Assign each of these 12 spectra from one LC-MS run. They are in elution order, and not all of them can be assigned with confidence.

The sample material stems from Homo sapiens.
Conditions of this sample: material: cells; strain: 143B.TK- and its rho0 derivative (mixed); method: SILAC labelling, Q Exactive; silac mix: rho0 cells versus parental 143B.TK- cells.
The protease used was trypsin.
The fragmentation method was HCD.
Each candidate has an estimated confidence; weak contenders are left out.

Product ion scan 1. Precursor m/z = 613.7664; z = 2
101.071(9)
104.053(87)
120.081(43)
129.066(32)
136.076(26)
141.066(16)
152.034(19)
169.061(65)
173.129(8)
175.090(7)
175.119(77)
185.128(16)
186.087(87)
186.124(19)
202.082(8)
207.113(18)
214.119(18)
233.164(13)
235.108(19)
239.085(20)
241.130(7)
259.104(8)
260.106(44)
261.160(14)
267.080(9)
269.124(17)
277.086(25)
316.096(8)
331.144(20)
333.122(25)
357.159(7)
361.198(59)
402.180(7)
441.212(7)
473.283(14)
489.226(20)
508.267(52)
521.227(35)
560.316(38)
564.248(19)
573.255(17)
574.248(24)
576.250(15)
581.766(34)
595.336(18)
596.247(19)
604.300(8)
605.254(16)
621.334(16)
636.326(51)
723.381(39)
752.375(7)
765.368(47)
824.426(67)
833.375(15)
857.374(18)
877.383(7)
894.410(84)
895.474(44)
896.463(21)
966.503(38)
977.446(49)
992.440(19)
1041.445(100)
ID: GQM[Oxidation]EEQFWR (confidence 0.99)
Peak labels:
ion	m/z
y1	175.119
y2	361.198
y3	508.267
y4	636.326
y5	765.368
y6	894.410
y7	1041.445
y7++	521.227
b2	186.087
b3	333.122
y6-NH3	877.383
y7-CH4SO	977.446
y7-CH4SO++	489.226
y8-H2O++	576.250
b2-NH3	169.061
b3-CH4SO	269.124
b3-NH3	316.096
parent-CH4SO++	581.766
parent-NH3++	605.254
internal M[Oxidation]E	277.086
imm. Q	101.071
imm. M	104.053
imm. F	120.081

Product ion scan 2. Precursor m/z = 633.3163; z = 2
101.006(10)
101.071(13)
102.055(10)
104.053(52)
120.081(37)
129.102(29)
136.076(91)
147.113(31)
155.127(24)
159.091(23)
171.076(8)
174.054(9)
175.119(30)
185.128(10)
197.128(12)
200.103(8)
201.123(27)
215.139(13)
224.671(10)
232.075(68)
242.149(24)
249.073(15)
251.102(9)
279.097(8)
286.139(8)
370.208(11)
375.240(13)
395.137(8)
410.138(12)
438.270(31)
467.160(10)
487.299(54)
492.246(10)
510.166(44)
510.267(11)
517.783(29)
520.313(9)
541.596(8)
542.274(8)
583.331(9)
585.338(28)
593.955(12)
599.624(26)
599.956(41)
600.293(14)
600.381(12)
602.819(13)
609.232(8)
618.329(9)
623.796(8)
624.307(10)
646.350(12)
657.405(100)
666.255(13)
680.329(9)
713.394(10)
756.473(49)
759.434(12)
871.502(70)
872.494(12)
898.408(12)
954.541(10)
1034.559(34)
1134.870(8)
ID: [Carbamyl]-GMYDVGLPSRK (confidence 0.99)
Peak labels:
ion	m/z
y1	147.113
y4	487.299
y5	600.381
y6	657.405
y7	756.473
y8	871.502
y9	1034.559
y9++	517.783
b2	232.075
b3	395.137
b4	510.166
b5	609.232
b6	666.255
y1-H2O	129.102
parent-H2O++	624.307
internal YD-CO	251.102
internal YD	279.097
internal MYD	410.138
imm. M	104.053
imm. Y	136.076

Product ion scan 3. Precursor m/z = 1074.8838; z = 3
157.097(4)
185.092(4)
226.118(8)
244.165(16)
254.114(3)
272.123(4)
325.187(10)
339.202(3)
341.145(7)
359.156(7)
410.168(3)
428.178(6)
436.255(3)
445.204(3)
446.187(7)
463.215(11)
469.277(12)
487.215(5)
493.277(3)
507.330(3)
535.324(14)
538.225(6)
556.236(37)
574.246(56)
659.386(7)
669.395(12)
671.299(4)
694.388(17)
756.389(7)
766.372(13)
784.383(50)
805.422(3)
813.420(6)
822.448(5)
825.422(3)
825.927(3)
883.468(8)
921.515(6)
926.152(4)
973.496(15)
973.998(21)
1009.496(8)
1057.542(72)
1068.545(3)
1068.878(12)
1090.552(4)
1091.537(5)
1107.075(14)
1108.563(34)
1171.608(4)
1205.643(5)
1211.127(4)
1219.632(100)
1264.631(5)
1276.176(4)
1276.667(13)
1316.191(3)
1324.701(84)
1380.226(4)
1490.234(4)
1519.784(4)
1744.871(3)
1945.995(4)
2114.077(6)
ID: SPSSSQPLPQVPAPAQSQTQFHVQPQPQPK picked at isotope +1 (confidence 0.90)
Peak labels:
ion	m/z
y2	244.165
y4	469.277
y6	694.388
y7	822.448
y8	921.515
y10	1205.643
y14++	825.422
y17	1945.995
y17++	973.496
y19	2114.077
y19++	1057.542
y20++	1107.075
y22++	1219.632
y23++	1276.176
y24++	1324.701
b2	185.092
b3	272.123
b4	359.156
b5	446.187
b6	574.246
b7	671.299
b8	784.383
b10	1009.496
b11	1108.563
b24++	1264.631
y7-NH3	805.422
y22-NH3++	1211.127
y24-NH3++	1316.191
y25-NH3++	1380.226
b3-H2O	254.114
b4-H2O	341.145
b5-H2O	428.178
b6-H2O	556.236
b8-H2O	766.372
b11-H2O	1090.552
b11-NH3	1091.537
a2	157.097
a8	756.389
parent-H2O+++	1068.545
parent-NH3+++	1068.878
internal QP	226.118
internal PQV	325.187
internal QPL	339.202
internal QPLP	436.255
internal QSQT	445.204
internal PSSSQ	487.215
internal PQVPA	493.277
internal PLPQV	535.324
y14++ isotope	825.927
y17++ isotope	973.998
y23++ isotope	1276.667

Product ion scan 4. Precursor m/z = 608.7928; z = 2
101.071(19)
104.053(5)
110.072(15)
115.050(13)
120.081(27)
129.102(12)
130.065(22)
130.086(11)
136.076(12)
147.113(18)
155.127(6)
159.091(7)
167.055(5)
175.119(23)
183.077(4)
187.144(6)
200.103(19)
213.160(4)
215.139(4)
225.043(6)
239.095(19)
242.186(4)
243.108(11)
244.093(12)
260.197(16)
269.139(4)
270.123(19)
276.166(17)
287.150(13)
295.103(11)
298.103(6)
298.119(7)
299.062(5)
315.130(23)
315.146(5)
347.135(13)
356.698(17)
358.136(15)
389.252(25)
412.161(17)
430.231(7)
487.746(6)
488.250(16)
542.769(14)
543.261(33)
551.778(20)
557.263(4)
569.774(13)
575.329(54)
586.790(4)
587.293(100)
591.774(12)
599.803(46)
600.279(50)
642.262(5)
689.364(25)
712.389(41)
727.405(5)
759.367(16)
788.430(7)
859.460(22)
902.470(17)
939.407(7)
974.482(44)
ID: [Carbamyl]-AQDFHWLTR (confidence 0.90)
Peak labels:
ion	m/z
y1	175.119
y2	276.166
y3	389.252
y4	575.329
y5	712.389
y5++	356.698
y6	859.460
y6++	430.231
y7	974.482
y7++	487.746
y8++	551.778
b1	115.050
b2	243.108
b3	358.136
b5	642.262
y8-H2O++	542.769
y8-NH3++	543.261
parent-NH3++	600.279
internal LT-CO	187.144
internal LT	215.139
internal QD	244.093
imm. Q	101.071
imm. H	110.072
imm. F	120.081
imm. W	159.091

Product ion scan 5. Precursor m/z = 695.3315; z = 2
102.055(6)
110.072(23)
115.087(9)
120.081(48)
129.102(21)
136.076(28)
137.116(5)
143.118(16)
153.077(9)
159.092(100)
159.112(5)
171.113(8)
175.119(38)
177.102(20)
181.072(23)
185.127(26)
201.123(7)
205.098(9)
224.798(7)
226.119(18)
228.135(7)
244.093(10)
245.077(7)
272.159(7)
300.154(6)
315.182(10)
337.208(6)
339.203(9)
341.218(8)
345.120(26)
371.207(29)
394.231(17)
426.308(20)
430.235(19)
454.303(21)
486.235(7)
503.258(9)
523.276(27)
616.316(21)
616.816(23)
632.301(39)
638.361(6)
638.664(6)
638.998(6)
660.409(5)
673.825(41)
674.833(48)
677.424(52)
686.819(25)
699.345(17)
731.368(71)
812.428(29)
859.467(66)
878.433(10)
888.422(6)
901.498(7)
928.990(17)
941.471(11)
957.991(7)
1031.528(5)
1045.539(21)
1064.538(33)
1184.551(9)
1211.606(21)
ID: [Carbamyl]-DWWKVEVNDR (confidence 0.99)
Peak labels:
ion	m/z
y1	175.119
y4	503.258
y5	632.301
y6	731.368
y7	859.467
y7++	430.235
y8	1045.539
y8++	523.276
y9++	616.316
b2	345.120
y4-NH3	486.235
parent-NH3++	686.819
imm. E	102.055
imm. W	159.092
y9++ isotope	616.816

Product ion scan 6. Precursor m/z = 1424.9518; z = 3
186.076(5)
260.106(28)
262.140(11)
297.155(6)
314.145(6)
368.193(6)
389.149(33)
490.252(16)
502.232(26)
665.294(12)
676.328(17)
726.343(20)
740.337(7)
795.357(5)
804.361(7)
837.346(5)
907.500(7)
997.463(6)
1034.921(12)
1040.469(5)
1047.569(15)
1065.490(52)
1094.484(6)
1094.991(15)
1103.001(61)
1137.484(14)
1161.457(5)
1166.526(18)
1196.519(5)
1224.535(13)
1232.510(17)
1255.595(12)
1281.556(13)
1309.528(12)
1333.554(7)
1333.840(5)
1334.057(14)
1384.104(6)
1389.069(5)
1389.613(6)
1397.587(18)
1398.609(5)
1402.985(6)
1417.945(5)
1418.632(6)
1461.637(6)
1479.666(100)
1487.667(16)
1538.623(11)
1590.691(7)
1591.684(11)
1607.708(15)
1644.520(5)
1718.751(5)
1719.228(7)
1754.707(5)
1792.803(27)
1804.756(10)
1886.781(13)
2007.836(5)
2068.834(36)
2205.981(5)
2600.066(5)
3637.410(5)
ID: MQELYGDGKDGDTQTDAGGEPDSLGQQPTDTPYEWDLDK (confidence 0.99)
Peak labels:
ion	m/z
y2	262.140
y4	490.252
y5	676.328
y8	1065.490
y9	1166.526
y10	1281.556
y12	1479.666
y12++	740.337
y13	1607.708
y13++	804.361
y15	1792.803
y19++	1103.001
y22++	1224.535
y32++	1718.751
y34++	1804.756
b2	260.106
b3	389.149
b4	502.232
b5	665.294
b7	837.346
b10	1137.484
b12	1309.528
b14	1538.623
b16	1754.707
b20	2068.834
b20++	1034.921
b26++	1333.554
b27++	1397.587
y12-H2O	1461.637
y13-NH3	1590.691
y13-H2O++	795.357
y19-NH3++	1094.484
b24-NH3++	1232.510
b27-NH3++	1389.069
internal GQQ	314.145
y19-NH3++ isotope	1094.991
b26++ isotope	1334.057
y13-NH3 isotope	1591.684

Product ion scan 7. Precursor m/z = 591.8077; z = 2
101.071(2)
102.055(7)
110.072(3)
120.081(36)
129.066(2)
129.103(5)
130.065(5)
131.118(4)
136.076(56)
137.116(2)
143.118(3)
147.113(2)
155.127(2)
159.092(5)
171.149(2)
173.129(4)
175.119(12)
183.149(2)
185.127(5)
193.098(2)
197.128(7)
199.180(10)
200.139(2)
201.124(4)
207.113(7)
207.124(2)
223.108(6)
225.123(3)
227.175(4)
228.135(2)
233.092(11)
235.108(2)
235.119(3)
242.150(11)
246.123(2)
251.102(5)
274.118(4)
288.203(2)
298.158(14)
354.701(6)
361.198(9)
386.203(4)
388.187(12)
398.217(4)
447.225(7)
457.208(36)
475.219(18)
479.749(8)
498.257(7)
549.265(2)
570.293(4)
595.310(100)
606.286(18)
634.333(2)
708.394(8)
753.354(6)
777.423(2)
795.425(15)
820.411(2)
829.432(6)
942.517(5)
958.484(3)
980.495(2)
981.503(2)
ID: [Gln->pyro-Glu]-QLYSLPHWR (confidence 0.99)
Peak labels:
ion	m/z
y1	175.119
y2	361.198
y3	498.257
y4	595.310
y4++	298.158
y5	708.394
y5++	354.701
y6	795.425
y6++	398.217
y7	958.484
y7++	479.749
b2	225.123
b3	388.187
b4	475.219
b2-H2O	207.113
b4-H2O	457.208
b5-H2O	570.293
a2	197.128
a4	447.225
internal SL-CO	173.129
internal SL	201.124
internal PH-CO	207.124
internal YS-CO	223.108
internal YS-H2O	233.092
internal PH	235.119
internal YS	251.102
imm. Q	101.071
imm. H	110.072
imm. Y	136.076
imm. W	159.092

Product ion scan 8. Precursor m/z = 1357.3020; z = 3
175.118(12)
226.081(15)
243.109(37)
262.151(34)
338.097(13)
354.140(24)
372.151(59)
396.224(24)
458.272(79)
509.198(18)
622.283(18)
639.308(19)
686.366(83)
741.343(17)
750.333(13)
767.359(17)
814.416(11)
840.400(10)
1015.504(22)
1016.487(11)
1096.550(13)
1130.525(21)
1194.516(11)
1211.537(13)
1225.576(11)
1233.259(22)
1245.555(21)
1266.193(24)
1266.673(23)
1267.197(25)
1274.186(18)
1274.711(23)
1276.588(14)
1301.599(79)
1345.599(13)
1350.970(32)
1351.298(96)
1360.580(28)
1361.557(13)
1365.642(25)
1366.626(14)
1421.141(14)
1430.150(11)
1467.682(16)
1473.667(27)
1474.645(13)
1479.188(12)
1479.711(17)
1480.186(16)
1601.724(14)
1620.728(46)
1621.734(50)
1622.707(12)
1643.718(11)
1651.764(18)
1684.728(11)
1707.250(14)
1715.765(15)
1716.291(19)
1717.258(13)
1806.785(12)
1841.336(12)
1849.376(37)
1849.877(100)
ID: QNEPGLQTEDVQKPPLQMDNSVFLDDDSNQPMPVSR picked at isotope +1 (confidence 0.75); or QNEPGLQTEDVQ[Deamidated]KPPLQMDNSVFLDDDSNQPMPVSR (confidence 0.10)
Peak labels under the best match:
ion	m/z
y1	175.118
y2	262.151
y4	458.272
y6	686.366
y7	814.416
y9	1015.504
y10	1130.525
y11	1245.555
y12	1360.580
y13	1473.667
y14	1620.728
y23++	1301.599
y24++	1365.642
y29++	1651.764
y33++	1849.376
y33+++	1233.259
b2	243.109
b3	372.151
b6	639.308
b7	767.359
b11	1211.537
b2-NH3	226.081
b3-H2O	354.140
b5-NH3	509.198
b6-NH3	622.283
b7-NH3	750.333
b11-NH3	1194.516
parent-H2O+++	1350.970
parent-NH3+++	1351.298
internal PGLQ	396.224
y14 isotope	1621.734
y33++ isotope	1849.877

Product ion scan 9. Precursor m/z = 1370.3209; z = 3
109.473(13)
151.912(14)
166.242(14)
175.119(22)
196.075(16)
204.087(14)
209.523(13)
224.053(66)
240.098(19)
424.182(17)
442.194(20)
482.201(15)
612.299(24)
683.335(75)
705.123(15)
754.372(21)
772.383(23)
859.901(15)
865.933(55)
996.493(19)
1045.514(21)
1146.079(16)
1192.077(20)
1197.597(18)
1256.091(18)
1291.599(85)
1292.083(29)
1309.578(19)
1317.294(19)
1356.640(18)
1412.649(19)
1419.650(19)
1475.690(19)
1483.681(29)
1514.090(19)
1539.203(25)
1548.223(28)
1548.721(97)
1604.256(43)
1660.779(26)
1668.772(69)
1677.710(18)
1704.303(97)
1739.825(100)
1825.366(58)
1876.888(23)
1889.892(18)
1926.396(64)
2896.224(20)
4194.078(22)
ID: EQTTGLAAELQQQQAEYEDLMGQKDDLNSQLQESLR picked at isotope +1 (confidence 0.90)
Peak labels:
ion	m/z
y1	175.119
y15++	865.933
y18++	1045.514
y21++	1256.091
y22++	1291.599
y24++	1419.650
y25++	1483.681
y27++	1604.256
y28++	1668.772
y29++	1704.303
y30++	1739.825
b8	772.383
b17	1889.892
y26-NH3++	1539.203
b2-H2O	240.098
b4-H2O	442.194
b6-H2O	612.299
b7-H2O	683.335
b8-H2O	754.372
b10-H2O	996.493

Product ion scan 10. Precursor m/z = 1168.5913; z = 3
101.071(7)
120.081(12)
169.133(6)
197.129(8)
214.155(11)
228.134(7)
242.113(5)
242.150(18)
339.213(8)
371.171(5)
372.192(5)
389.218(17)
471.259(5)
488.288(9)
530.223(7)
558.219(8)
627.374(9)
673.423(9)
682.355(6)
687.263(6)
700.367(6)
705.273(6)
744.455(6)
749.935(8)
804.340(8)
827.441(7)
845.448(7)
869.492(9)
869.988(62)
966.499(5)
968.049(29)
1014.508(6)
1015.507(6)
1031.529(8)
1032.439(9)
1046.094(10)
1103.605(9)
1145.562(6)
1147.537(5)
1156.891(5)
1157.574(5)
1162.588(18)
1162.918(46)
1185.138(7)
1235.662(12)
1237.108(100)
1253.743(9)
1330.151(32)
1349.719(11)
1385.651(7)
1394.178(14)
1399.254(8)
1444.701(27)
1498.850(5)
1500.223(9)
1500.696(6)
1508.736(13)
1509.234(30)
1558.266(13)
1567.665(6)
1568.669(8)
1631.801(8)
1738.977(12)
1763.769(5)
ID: QLFVQTQWPSNQDYDSIMAQTGLPRPEVVR (confidence 0.90)
Peak labels:
ion	m/z
y17++	966.499
y22++	1237.108
y23++	1330.151
y24++	1394.178
y25++	1444.701
y26++	1508.736
y27++	1558.266
y28++	1631.801
b2	242.150
b3	389.218
b4	488.288
b7	845.448
b8	1031.529
y18-NH3++	1015.507
y26-NH3++	1500.223
b3-NH3	372.192
b4-NH3	471.259
b6-NH3	700.367
b7-H2O	827.441
b8-NH3	1014.508
a1	101.071
a2	214.155
parent-H2O+++	1162.588
parent-NH3+++	1162.918
internal VQ	228.134
internal WPS	371.171
imm. F	120.081
y26++ isotope	1509.234

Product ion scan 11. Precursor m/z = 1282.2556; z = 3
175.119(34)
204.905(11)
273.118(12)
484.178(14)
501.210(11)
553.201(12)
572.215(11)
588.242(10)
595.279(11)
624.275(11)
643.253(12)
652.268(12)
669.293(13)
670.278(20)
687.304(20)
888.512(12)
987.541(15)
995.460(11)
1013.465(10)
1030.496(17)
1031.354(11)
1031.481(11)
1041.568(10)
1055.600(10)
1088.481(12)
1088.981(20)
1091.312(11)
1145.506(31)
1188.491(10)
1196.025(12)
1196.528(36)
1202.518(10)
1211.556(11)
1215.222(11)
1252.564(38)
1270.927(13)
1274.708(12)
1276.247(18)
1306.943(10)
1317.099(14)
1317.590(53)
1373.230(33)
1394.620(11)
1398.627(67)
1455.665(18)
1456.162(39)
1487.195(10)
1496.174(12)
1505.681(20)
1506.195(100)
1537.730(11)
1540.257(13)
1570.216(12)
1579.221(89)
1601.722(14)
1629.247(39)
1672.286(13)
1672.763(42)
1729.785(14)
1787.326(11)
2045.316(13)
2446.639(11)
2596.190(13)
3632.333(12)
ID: SGQNNSVFTLYELTNGEDTEDEEFHGLDEATLLR picked at isotope +1 (confidence 0.90)
Peak labels:
ion	m/z
y1	175.119
y9	987.541
y17++	995.460
y19++	1088.481
y20++	1145.506
y21++	1196.025
y22++	1252.564
y23++	1317.099
y24++	1398.627
y26++	1505.681
y27++	1579.221
y29++	1672.286
b3	273.118
b5	501.210
b6	588.242
b7	687.304
b11	1211.556
y27-H2O++	1570.216
b5-NH3	484.178
b7-H2O	669.293
b7-NH3	670.278
b10-H2O	1030.496
b10-NH3	1031.481
b14-NH3	1537.730
parent-NH3+++	1276.247
y19++ isotope	1088.981
y21++ isotope	1196.528
y23++ isotope	1317.590
y26++ isotope	1506.195

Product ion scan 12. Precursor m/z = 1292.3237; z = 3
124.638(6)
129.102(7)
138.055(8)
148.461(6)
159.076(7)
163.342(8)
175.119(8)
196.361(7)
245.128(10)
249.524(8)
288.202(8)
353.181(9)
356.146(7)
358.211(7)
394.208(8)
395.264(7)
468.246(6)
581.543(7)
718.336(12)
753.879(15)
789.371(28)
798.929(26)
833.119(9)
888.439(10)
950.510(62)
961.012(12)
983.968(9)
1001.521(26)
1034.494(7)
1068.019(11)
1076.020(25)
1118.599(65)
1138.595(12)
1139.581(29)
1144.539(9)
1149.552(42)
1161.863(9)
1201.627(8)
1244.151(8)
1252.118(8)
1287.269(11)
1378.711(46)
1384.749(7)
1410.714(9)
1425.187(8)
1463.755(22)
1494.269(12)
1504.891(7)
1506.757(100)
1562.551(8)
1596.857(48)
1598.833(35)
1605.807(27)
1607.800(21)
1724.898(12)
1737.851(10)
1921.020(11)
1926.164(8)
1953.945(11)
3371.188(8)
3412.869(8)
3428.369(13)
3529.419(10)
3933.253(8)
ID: RVEFVTFAPAPPAQSPEEPVGAPAVQSILVAGEEDIR picked at isotope +1 (confidence 0.90)
Peak labels:
ion	m/z
y1	175.119
y2	288.202
y6	718.336
y7	789.371
y8	888.439
y9	1001.521
y11	1201.627
y15	1596.857
y15++	798.929
y17	1724.898
y19	1921.020
y19++	961.012
y22++	1138.595
y27++	1378.711
b8	950.510
b10	1118.599
b15	1598.833
b18	1953.945
b22++	1139.581
internal PEE	356.146
internal PPAQ	394.208